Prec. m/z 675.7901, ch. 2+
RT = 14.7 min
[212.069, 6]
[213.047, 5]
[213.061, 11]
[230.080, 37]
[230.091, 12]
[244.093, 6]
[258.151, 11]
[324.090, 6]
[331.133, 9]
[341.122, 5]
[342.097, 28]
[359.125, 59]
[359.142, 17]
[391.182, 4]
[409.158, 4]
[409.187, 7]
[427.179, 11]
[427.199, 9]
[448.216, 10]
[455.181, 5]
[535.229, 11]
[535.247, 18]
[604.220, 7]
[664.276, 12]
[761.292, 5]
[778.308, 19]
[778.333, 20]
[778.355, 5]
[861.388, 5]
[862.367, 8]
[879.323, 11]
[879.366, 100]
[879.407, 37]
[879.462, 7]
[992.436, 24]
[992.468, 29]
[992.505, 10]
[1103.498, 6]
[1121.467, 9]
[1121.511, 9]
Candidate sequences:
  DNEITNESGDEK - 99%
Elemental formula: C52H83N15O27 | Calculated mass: 1349.5583 Da | Precursor error: +5.4 ppm | Neutral mass: 1349.566 Da | Order not fixed by the main ion series: D1-N2, D10-K12
Fragment assignments:
mz,ion
879.366,y8
359.125,b3
230.080,b2
992.468,y9
342.097,b3-NH3
778.333,y7
664.276,y6
535.229,y5
258.151,y2-H2O
448.216,y4
1121.511,y10
331.133,a3
862.367,y8-NH3
1103.498,y10-H2O
212.069,b2-H2O
244.093,internal-NE
861.388,y8-H2O
213.047,b2-NH3
761.292,y7-NH3
341.122,b3-H2O
455.181,b4-NH3
391.182,y3

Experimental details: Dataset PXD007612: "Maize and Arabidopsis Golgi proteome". The study's record names Arabidopsis thaliana and Zea mays. The digest was prepared with trypsin. The instrument in this experiment was TripleTOF 5600.